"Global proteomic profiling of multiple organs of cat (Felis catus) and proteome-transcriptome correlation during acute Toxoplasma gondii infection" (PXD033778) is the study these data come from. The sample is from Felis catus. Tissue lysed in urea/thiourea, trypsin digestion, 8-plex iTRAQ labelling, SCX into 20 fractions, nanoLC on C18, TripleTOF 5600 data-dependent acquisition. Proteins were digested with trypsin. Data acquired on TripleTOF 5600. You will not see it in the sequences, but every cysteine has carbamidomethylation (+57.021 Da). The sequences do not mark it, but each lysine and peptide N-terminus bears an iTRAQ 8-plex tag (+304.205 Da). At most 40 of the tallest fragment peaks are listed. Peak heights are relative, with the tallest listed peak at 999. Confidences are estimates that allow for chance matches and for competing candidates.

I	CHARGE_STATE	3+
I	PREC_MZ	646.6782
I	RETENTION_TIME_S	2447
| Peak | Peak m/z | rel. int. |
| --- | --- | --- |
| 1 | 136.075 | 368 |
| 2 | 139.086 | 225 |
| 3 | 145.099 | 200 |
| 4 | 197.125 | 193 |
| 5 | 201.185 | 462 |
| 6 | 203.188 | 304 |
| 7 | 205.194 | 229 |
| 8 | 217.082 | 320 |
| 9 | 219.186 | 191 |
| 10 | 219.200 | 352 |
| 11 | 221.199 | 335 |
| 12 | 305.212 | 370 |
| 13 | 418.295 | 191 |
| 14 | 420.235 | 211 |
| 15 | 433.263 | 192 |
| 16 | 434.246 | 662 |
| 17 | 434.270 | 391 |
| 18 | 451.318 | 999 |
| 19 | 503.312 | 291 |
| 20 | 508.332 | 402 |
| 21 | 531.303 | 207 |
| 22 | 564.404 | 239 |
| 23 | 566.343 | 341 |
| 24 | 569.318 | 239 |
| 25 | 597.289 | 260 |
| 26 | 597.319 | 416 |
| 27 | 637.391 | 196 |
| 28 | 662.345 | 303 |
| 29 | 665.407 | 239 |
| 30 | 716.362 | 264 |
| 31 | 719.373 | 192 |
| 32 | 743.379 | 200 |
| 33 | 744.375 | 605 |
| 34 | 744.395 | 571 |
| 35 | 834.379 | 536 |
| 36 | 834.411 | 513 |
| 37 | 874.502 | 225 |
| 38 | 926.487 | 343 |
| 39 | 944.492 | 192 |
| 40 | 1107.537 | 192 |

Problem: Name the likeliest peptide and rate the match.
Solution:
- EYFLSEIDEGK (0.99)

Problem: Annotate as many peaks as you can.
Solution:
| m/z | ion |
|---|---|
| 451.318 | y1 |
| 508.332 | y2 |
| 637.391 | y3 |
| 597.319 | b2 |
| 744.395 | b3 |
| 944.492 | b5 |
| 744.375 | y10-NH3²⁺ |
| 926.487 | b5-H2O |
| 569.318 | a2 |
| 136.075 | imm Y |
| 305.212 | tag ion |

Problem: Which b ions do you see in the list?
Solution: b2, b3 and b5.

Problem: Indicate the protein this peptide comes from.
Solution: BBSome complex member BBS5 (KLHL41, A0ABI8A1X7), residues 372 to 382.

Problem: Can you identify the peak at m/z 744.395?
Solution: That peak, m/z 744.395, is b3: the first 3 residues (EYF), charge 1+.

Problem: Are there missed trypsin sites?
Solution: There are none.